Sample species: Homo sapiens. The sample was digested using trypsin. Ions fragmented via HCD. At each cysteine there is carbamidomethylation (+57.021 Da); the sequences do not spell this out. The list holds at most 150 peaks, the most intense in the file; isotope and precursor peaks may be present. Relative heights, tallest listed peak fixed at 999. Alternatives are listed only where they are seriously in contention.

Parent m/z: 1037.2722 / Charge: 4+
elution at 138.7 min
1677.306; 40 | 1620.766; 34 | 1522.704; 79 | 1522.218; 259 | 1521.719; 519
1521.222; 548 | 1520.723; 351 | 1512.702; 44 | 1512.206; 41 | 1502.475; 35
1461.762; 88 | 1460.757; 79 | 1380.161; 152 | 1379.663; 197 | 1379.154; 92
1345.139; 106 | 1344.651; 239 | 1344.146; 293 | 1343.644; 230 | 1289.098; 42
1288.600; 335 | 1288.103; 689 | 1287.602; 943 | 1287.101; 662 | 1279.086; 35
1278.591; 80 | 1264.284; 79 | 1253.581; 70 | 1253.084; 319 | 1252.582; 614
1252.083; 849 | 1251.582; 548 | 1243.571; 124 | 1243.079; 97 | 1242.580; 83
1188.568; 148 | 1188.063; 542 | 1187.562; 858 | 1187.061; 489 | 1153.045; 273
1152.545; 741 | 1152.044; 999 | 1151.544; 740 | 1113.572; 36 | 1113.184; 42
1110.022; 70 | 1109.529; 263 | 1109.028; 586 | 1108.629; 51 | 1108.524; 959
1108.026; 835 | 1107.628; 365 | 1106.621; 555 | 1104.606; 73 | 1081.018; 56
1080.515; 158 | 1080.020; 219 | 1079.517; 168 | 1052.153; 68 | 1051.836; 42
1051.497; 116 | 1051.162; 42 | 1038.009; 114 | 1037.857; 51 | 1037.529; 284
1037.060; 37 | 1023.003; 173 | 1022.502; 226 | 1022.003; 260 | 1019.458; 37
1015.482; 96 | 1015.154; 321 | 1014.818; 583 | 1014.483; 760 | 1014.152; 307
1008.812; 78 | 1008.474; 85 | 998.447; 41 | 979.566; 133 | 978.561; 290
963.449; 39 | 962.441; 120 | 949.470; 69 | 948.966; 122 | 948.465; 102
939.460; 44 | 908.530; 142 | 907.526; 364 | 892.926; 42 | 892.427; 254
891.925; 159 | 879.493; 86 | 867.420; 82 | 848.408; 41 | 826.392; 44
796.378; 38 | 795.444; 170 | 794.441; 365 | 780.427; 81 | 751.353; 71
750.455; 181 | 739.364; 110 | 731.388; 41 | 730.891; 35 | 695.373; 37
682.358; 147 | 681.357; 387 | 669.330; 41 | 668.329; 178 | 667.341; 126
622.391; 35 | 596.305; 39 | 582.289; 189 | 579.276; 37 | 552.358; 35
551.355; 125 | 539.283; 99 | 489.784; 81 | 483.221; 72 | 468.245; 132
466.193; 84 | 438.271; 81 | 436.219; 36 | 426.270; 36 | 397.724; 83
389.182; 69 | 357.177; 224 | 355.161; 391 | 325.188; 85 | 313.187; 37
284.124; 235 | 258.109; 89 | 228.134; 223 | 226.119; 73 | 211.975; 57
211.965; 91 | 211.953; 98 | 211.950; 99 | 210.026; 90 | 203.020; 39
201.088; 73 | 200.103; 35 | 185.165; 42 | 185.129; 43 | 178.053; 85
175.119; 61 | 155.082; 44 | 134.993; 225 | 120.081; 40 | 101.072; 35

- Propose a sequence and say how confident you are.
  * VQEPGAVLLAQPGEALAEASGDFISTQYILDCVERNER [0.99]

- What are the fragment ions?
  m/z 101.072: imm. Q
m/z 120.081: imm. F
m/z 155.082: int PG
m/z 175.119: y1
m/z 185.129: int LA
m/z 200.103: int AQ
m/z 201.088: int EA
m/z 226.119: int QP
m/z 228.134: b2
m/z 258.109: int QE
m/z 284.124: int EPG
m/z 313.187: int LAQ
m/z 325.188: int PGAV
m/z 355.161: int QEP
m/z 357.177: b3
m/z 426.270: int LLAQ
m/z 436.219: b4-H2O
m/z 438.271: int PGAVL
m/z 468.245: int PGEAL
m/z 539.283: int PGEALA
m/z 551.355: int PGAVLL
m/z 552.358: int PGAVLL 13C
m/z 582.289: b6
m/z 681.357: b7
m/z 682.358: b7 13C
m/z 794.441: b8
m/z 795.444: b8 13C
m/z 848.408: y13^2
m/z 891.925: y14^2
m/z 892.427: y14^2 13C
m/z 892.926: y14^2 13C2
m/z 907.526: b9
m/z 908.530: b9 13C
m/z 939.460: y15-H2O^2
m/z 948.465: y15^2
m/z 948.966: y15^2 13C
m/z 949.470: y15^2 13C2
m/z 962.441: y7
m/z 963.449: y7 13C
m/z 978.561: b10
m/z 979.566: b10 13C
m/z 1014.152: y27^3
m/z 1014.483: y27^3 13C
m/z 1014.818: y27^3 13C2
m/z 1015.154: y27^3 13C3
m/z 1022.003: y16^2
m/z 1022.502: y16^2 13C
m/z 1023.003: y16^2 13C2
m/z 1079.517: y17^2
m/z 1080.020: y17^2 13C
m/z 1080.515: y17^2 13C2
m/z 1081.018: y17^2 13C3
m/z 1106.621: b11
m/z 1107.628: b11 13C
m/z 1108.026: y18^2
m/z 1108.524: y18^2 13C
m/z 1108.629: b11 13C2
m/z 1109.028: y18^2 13C2
m/z 1109.529: y18^2 13C3
m/z 1151.544: y19^2
m/z 1152.044: y19^2 13C
m/z 1152.545: y19^2 13C2
m/z 1153.045: y19^2 13C3
m/z 1187.061: y20^2
m/z 1187.562: y20^2 13C
m/z 1188.063: y20^2 13C2
m/z 1188.568: y20^2 13C3
m/z 1242.580: y21-H2O^2
m/z 1243.079: y21-H2O^2 13C
m/z 1243.571: y21-H2O^2 13C2
m/z 1251.582: y21^2
m/z 1252.083: y21^2 13C
m/z 1252.582: y21^2 13C2
m/z 1253.084: y21^2 13C3
m/z 1278.591: y22-NH3^2
m/z 1279.086: y22-NH3^2 13C
m/z 1287.101: y22^2
m/z 1287.602: y22^2 13C
m/z 1288.103: y22^2 13C2
m/z 1288.600: y22^2 13C3
m/z 1343.644: y23^2
m/z 1344.146: y23^2 13C
m/z 1344.651: y23^2 13C2
m/z 1379.154: y24^2
m/z 1379.663: y24^2 13C
m/z 1380.161: y24^2 13C2
m/z 1512.206: y27-NH3^2
m/z 1512.702: y27-NH3^2 13C
m/z 1520.723: y27^2
m/z 1521.222: y27^2 13C
m/z 1521.719: y27^2 13C2
m/z 1522.218: y27^2 13C3

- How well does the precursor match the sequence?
  theoretical_mz=1037.2667; error=+5.3 ppm.

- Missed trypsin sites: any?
  1 missed, following R35.

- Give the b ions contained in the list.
  b2, b3, b6, b7, b8, b9, b10 and b11.